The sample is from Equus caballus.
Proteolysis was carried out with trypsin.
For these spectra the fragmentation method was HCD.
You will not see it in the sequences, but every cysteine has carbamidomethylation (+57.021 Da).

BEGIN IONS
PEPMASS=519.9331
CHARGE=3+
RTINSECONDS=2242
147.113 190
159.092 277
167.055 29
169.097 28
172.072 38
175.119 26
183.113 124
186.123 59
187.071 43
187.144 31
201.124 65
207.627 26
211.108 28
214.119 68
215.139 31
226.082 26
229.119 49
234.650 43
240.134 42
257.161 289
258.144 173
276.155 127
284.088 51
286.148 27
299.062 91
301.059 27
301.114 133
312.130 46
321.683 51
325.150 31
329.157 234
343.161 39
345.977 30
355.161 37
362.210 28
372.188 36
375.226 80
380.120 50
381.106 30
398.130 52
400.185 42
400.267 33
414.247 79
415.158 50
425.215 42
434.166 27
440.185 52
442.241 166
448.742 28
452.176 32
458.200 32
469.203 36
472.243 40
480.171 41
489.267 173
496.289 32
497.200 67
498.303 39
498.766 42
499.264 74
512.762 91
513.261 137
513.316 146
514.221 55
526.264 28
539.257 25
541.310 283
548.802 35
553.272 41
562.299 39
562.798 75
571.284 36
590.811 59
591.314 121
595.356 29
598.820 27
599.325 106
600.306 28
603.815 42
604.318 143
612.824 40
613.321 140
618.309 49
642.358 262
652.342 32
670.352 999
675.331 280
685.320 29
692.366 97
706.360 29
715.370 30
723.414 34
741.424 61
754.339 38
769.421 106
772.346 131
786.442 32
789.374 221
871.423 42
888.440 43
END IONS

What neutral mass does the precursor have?
With 1.00728 as the proton mass, (m/z − 1.00728) × 3 = 1556.777 Da.

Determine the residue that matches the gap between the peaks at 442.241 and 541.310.
Gap: 99.069 | Match: valine (V) | Residue mass: 99.068

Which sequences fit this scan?
GDRLVEVNGENVEK
Confidence: 0.99

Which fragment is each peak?
147.113 = y1, 172.072 = int(NG), 186.123 = int(VN-CO), 187.071 = int(GE), 201.124 = int(VE-CO), 211.108 = int(VE-H2O), 214.119 = int(VN), 229.119 = int(VE), 258.144 = y2-H2O, 276.155 = y2, 301.114 = int(NGE), 312.130 = b3-NH3, 325.150 = int(EVN-H2O), 329.157 = b3, 343.161 = int(EVN), 375.226 = y3, 400.185 = int(EVNG), 414.247 = a4, 415.158 = int(NGEN), 425.215 = b4-NH3, 442.241 = b4, 472.243 = y4-NH3, 489.267 = y4, 498.303 = int(RLVE), 513.316 = a5, 526.264 = b10-H2O 2+, 541.310 = b5, 618.309 = y5, 642.358 = a6, 652.342 = b6-H2O, 670.352 = b6, 675.331 = y6, 741.424 = a7, 769.421 = b7, 772.346 = y7-NH3, 789.374 = y7, 871.423 = y8-NH3, 888.440 = y8

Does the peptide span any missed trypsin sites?
Missed after R3; count 1.

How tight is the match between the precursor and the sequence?
The calculated m/z equals 519.9338; accordingly, the error equals -1.3 ppm.

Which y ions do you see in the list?
y1, y2, y3, y4, y5, y6, y7 and y8.